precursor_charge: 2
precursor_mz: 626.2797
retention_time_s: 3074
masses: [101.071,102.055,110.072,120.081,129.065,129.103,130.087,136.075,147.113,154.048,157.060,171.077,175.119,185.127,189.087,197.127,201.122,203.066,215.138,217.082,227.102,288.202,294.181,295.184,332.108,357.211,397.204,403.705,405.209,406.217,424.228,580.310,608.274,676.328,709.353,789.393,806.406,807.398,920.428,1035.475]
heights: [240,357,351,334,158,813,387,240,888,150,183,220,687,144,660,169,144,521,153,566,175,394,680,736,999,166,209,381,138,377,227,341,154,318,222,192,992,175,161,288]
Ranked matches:
1. SEDNPEYEIR | 0.99
Modifications: none
Calculated monoisotopic mass: 1250.5415 Da
Precursor error: +2.7 ppm
Cleavages seen: 7 of 9
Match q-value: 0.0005
Protein: 26S proteasome non-ATPase regulatory subunit 5 (CELE_F35G12.12, Q20058)
Location: 432-441
Precursor neutral mass: 1250.545 Da
Order not fixed by the main ion series: S1-E2, Y7-E8
Assignments: imm E = 102.055, imm Y = 136.075, y1 = 175.119, a2 = 189.087, b2 = 217.082, int. PE = 227.102, y2 = 288.202, b3 = 332.108, y6++ = 403.705, y4 = 580.310, y5 = 709.353, y6 = 806.406, y8 = 1035.475

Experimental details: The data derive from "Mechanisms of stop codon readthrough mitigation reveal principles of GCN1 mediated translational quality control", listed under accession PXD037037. Organisms in this study: Caenorhabditis elegans and Homo sapiens. Enzymatic digestion was performed using trypsin. The mass spectrometer used was Q Exactive HF, with HCD as the fragmentation method.